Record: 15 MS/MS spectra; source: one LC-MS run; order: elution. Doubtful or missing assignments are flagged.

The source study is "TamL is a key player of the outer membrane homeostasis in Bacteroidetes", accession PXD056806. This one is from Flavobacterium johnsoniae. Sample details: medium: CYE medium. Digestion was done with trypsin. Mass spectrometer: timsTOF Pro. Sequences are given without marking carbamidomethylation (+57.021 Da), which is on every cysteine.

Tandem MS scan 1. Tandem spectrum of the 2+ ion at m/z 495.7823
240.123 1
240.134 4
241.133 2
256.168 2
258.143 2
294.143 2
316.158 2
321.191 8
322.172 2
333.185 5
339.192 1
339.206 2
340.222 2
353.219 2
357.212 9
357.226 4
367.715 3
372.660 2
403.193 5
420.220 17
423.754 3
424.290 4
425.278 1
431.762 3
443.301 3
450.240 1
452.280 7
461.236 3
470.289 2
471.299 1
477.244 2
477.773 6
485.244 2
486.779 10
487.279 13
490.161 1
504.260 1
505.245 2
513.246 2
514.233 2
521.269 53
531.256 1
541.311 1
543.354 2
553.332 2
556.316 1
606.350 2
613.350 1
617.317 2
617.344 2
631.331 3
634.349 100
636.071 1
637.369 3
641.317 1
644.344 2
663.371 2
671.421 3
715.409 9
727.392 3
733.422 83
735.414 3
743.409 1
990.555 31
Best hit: unknown

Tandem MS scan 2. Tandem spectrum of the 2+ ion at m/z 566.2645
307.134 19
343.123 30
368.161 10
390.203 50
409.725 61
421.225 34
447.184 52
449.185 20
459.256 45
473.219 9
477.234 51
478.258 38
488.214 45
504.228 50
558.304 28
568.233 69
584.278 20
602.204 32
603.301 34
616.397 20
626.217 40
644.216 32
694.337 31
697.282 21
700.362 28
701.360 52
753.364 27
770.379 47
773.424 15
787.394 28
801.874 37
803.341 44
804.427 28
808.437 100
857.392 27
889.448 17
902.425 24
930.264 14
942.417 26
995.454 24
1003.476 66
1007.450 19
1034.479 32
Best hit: QTDSVQYYK
Posterior probability: 0.75
Alternatives: none of these (confidence 0.25)
Peaks accounted for:
307.134 19 ?
343.123 30 ?
368.161 10 ?
390.203 50 ?
409.725 61 ?
421.225 34 ?
447.184 52 ?
449.185 20 ?
459.256 45 ?
473.219 9 ?
477.234 51 ?
478.258 38 ?
488.214 45 ?
504.228 50 ?
558.304 28 ?
568.233 69 ?
584.278 20 y4-NH3+
602.204 32 ?
603.301 34 ?
616.397 20 ?
626.217 40 ?
644.216 32 ?
694.337 31 ?
697.282 21 ?
700.362 28 y5+
701.360 52 ?
753.364 27 ?
770.379 47 y6-NH3+
773.424 15 ?
787.394 28 y6+
801.874 37 ?
803.341 44 ?
804.427 28 ?
808.437 100 ?
857.392 27 ?
889.448 17 ?
902.425 24 y7+
930.264 14 ?
942.417 26 ?
995.454 24 ?
1003.476 66 y8+
1007.450 19 ?
1034.479 32 ?

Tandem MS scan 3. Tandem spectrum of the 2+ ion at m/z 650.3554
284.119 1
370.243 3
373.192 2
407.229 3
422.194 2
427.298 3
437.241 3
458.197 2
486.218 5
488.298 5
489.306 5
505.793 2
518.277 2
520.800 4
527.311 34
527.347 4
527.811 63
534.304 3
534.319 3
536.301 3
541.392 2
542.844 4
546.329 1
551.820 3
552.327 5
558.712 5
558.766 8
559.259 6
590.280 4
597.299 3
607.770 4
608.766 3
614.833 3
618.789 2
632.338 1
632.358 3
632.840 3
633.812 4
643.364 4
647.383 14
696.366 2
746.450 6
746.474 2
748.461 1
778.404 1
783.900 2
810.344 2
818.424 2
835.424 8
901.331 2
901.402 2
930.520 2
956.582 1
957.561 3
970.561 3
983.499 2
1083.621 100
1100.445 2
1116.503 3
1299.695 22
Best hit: unidentified

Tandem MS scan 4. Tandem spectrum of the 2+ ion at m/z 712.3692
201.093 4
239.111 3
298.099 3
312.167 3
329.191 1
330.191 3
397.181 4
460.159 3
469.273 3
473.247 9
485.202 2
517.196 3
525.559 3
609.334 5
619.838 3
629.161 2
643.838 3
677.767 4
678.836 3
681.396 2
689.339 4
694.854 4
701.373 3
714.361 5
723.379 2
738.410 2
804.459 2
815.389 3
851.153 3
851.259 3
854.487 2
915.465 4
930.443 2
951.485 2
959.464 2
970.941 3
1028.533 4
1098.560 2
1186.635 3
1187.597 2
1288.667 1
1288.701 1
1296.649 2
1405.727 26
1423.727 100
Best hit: NRTAENKTAYQK
Posterior probability: 0.50
Alternatives: none of these (confidence 0.50)
Peaks accounted for:
201.093 4 ?
239.111 3 ?
298.099 3 ?
312.167 3 ?
329.191 1 ?
330.191 3 ?
397.181 4 ?
460.159 3 ?
469.273 3 ?
473.247 9 ?
485.202 2 ?
517.196 3 ?
525.559 3 ?
609.334 5 ?
619.838 3 ?
629.161 2 ?
643.838 3 ?
677.767 4 ?
678.836 3 ?
681.396 2 ?
689.339 4 ?
694.854 4 ?
701.373 3 ?
714.361 5 ?
723.379 2 ?
738.410 2 y6+
804.459 2 ?
815.389 3 ?
851.153 3 ?
851.259 3 ?
854.487 2 ?
915.465 4 b8+
930.443 2 ?
951.485 2 ?
959.464 2 ?
970.941 3 ?
1028.533 4 ?
1098.560 2 ?
1186.635 3 ?
1187.597 2 ?
1288.667 1 ?
1288.701 1 ?
1296.649 2 ?
1405.727 26 ?
1423.727 100 parent+

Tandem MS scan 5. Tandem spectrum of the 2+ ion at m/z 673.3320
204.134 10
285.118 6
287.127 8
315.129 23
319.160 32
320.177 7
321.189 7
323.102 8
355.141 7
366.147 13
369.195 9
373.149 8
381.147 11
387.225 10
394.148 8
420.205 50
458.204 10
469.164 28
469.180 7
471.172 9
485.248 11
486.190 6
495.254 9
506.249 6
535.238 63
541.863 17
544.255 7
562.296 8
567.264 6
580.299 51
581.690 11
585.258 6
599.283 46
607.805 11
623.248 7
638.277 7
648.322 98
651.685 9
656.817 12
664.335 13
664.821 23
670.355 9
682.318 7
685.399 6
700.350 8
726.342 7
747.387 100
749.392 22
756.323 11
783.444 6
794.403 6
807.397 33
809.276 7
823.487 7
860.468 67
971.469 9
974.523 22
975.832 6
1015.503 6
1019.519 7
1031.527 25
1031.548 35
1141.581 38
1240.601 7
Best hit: not identified

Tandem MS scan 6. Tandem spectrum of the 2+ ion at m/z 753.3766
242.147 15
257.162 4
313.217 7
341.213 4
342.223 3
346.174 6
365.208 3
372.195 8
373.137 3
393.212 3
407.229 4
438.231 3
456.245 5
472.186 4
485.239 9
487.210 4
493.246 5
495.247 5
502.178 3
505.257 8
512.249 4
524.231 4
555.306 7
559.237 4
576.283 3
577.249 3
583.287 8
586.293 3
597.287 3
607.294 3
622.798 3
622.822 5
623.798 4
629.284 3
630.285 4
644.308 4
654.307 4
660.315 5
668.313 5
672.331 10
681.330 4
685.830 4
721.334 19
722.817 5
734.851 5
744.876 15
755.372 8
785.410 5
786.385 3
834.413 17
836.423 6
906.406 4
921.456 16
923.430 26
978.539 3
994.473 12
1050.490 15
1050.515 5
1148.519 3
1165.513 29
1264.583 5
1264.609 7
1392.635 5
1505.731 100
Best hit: unknown

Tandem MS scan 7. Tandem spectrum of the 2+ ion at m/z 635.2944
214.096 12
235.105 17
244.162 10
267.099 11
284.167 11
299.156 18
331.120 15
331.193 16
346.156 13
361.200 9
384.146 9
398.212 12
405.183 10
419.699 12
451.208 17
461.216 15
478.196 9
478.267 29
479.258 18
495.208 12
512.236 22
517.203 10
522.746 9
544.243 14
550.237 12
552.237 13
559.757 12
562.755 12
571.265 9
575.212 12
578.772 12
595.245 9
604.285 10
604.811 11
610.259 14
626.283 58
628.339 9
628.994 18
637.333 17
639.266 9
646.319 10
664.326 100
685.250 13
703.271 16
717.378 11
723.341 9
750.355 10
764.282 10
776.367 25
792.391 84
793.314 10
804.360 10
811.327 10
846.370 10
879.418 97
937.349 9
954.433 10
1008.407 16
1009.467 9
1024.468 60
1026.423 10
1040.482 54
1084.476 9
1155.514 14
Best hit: no reliable match

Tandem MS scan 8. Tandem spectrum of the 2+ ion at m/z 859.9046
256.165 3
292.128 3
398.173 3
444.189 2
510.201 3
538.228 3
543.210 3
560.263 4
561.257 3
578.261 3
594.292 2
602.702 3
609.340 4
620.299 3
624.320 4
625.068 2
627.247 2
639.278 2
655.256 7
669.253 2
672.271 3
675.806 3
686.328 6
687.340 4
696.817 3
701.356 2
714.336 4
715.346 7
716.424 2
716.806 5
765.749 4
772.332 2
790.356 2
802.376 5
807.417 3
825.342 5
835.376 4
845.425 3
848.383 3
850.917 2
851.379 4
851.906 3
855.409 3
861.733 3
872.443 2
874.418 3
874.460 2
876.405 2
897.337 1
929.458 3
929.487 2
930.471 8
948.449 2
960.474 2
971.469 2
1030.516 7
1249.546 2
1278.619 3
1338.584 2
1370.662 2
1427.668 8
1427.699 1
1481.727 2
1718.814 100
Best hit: no confident match

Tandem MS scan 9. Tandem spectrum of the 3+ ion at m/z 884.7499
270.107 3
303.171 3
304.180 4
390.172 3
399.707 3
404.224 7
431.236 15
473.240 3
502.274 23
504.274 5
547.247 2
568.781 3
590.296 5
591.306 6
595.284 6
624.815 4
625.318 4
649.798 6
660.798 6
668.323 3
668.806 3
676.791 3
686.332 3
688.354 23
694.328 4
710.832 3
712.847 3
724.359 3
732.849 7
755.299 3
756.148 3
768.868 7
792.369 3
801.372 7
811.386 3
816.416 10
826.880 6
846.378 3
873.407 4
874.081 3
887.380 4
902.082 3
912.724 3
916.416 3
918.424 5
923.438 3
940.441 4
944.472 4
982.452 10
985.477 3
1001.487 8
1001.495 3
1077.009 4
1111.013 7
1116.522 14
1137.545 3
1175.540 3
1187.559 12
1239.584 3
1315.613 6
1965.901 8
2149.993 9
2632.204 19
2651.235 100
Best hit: unknown

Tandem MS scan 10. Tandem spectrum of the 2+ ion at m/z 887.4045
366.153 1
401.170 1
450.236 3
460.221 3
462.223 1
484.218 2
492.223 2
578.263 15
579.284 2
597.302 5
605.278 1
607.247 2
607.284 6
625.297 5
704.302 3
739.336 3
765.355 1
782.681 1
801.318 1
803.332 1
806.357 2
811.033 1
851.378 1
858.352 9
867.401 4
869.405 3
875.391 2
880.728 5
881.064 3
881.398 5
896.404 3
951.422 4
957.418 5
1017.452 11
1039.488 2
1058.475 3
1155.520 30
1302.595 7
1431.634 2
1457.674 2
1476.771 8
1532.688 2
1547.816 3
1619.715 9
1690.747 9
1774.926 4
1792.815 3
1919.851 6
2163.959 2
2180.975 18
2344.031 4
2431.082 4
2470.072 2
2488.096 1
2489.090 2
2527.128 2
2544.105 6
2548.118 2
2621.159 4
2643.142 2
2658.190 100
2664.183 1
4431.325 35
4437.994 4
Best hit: unidentified
A peptide near this m/z would explain some peaks: LGGSYFNQTASTEFPTVGGHDAMDR (3+), giving y4+ = 492.223; y5+ = 607.247; b6+ = 625.297; b7+ = 739.336; y8+ = 858.352; b8+ = 867.401; y9+ = 957.418; b10+ = 1039.488; y10+ = 1058.475; y11+ = 1155.520; y12+ = 1302.595; y13+ = 1431.634; y14+ = 1532.688; y15+ = 1619.715; y16+ = 1690.747; y18+ = 1919.851; y20+ = 2180.975; y21+ = 2344.031; y23+ = 2488.096

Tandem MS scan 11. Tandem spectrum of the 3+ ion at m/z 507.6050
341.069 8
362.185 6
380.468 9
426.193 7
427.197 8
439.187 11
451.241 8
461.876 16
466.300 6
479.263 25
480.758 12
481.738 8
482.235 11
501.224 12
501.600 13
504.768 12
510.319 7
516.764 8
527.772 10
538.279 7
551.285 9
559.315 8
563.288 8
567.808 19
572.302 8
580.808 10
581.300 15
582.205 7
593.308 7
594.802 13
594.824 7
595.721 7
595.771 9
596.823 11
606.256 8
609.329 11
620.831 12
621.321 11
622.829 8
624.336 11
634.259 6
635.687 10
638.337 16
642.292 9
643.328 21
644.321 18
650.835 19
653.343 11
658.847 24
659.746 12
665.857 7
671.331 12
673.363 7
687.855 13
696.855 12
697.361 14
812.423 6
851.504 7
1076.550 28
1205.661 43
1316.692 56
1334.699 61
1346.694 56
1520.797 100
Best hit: no confident match

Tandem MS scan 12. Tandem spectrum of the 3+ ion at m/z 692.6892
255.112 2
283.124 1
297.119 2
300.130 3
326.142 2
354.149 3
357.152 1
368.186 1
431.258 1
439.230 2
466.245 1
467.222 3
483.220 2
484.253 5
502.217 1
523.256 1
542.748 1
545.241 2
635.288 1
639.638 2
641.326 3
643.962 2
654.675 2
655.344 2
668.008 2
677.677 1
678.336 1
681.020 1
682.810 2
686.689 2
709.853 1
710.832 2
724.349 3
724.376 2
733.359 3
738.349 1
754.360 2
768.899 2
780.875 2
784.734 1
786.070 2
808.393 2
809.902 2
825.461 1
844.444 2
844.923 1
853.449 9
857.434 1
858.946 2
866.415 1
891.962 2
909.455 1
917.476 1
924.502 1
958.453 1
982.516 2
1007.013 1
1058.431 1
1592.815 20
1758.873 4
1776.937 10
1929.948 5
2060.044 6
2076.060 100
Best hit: unknown

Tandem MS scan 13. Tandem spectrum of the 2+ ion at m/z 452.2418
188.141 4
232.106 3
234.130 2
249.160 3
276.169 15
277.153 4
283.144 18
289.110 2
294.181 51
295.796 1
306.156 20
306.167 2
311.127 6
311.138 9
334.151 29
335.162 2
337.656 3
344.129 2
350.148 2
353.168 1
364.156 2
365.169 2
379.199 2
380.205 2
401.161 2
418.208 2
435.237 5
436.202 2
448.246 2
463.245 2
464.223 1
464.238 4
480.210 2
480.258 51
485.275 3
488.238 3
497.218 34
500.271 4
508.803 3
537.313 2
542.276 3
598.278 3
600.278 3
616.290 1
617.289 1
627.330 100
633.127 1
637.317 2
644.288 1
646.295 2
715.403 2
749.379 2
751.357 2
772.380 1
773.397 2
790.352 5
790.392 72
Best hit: unassigned

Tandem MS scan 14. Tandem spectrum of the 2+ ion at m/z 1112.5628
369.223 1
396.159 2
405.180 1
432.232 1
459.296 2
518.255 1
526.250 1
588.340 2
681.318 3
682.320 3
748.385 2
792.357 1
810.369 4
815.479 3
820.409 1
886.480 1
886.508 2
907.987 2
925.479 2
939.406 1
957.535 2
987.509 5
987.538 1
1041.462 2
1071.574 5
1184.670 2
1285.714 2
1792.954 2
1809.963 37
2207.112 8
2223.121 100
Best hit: none found
A peptide near this m/z would explain some peaks: YSYPGIEQTLNAANLEAAVAK (2+), giving y5+ = 459.296; y6+ = 588.340; b7+ = 810.369; y10+ = 957.535; y11+ = 1071.574; y12+ = 1184.670; y13+ = 1285.714; y18+ = 1809.963

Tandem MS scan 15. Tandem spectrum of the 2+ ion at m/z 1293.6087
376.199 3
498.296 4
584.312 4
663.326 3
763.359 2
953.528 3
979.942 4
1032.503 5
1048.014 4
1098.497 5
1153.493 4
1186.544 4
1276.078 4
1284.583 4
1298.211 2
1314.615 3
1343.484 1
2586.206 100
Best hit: no reliable match